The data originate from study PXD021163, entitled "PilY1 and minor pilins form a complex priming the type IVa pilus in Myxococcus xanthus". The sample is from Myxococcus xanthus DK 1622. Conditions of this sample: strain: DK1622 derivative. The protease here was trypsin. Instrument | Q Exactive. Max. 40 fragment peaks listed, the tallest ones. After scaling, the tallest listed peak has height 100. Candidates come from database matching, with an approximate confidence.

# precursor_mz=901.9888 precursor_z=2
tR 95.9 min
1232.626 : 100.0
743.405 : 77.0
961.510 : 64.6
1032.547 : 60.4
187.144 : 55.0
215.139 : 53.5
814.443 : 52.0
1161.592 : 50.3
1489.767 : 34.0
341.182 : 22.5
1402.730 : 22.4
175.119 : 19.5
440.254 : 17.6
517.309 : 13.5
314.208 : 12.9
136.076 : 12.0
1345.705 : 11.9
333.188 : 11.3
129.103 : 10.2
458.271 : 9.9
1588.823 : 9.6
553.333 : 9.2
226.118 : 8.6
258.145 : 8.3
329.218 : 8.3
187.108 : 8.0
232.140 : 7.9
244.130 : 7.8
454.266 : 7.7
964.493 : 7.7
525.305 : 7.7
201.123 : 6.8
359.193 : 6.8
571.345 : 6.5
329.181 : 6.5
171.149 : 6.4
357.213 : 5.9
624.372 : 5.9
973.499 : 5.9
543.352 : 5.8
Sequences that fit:
#1 TIVSGIAEAFAPEALTGR 0.99
Monoisotopic mass: 1801.9574 Da; Bonds covered: 14 of 17; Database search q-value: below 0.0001; Protein match: Methionine--tRNA ligase (metG, Q1D8K2); Location: 639-656; Observed mass: 1801.963 Da; Order taken from the database: T1-I2, P12-E13, A14-L15
Labelled peaks:
175.12 → y_1
187.11 → VS internal
187.14 → a_2
215.14 → b_2
226.12 → VSG-H2O internal
232.14 → y_2
244.13 → VSG internal
258.15 → SGI internal
314.21 → b_3
329.18 → SGIA internal
333.19 → y_3
357.21 → IVSG internal
440.25 → b_5-H2O
517.31 → y_5
543.35 → a_6
553.33 → b_6-H2O
571.35 → b_6
624.37 → b_7-H2O
743.41 → y_7
814.44 → y_8
961.51 → y_9
1032.55 → y_10
1161.59 → y_11
1232.63 → y_12
1345.71 → y_13
1402.73 → y_14
1489.77 → y_15
1588.82 → y_16